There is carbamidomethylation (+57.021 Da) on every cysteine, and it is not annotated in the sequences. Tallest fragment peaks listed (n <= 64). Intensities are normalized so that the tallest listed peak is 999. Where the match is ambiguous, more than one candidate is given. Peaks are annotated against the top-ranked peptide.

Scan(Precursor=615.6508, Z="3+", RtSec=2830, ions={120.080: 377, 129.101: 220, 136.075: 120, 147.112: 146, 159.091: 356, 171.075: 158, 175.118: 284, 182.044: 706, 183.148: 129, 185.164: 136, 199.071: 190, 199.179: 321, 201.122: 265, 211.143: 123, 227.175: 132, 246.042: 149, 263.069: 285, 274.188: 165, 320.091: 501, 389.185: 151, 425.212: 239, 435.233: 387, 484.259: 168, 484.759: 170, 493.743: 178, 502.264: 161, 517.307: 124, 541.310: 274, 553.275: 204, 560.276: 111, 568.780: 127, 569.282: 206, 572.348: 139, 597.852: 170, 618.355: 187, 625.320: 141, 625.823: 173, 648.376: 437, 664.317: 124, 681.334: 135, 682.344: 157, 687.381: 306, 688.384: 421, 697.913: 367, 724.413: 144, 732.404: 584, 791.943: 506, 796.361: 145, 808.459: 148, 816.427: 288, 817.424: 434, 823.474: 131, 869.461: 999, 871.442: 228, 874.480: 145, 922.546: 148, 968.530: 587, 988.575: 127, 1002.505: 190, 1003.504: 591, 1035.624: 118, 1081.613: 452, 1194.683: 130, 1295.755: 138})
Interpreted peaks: 175.118: y1+, 517.307: y5+, 618.355: y6+, 732.404: y7+, 869.461: y8+, 435.233: y8++, 968.530: y9+, 1081.613: y10+, 541.310: y10++, 1194.683: y11+, 597.852: y11++, 1295.755: y12+, 648.376: y12++, 697.913: y13++, 791.943: y15++, 263.069: b2+, 320.091: b3+, 199.071: b2-CH4SO+, 199.179: IL-CO internal, 201.122: VT internal, 227.175: IL internal, 389.185: GMVT internal
Assignment: DM[+15.9949]GMVTILVHNTASALR, 99%
Matched intensity: 46% | Taxon: Mus musculus | Observed mass: 1843.931 Da | Stretches of unproven order: D1-M2, A13-L16

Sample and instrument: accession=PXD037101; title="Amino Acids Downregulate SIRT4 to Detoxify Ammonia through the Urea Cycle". The sample was prepared from Mus musculus. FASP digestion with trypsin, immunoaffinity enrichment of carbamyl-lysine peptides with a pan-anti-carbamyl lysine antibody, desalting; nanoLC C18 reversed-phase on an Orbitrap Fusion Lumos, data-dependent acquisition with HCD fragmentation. Sample details: material: liver; extract: carbamyl-lysine peptide immunoenrichment. Digestion: trypsin. These are HCD spectra acquired on Orbitrap Fusion Lumos.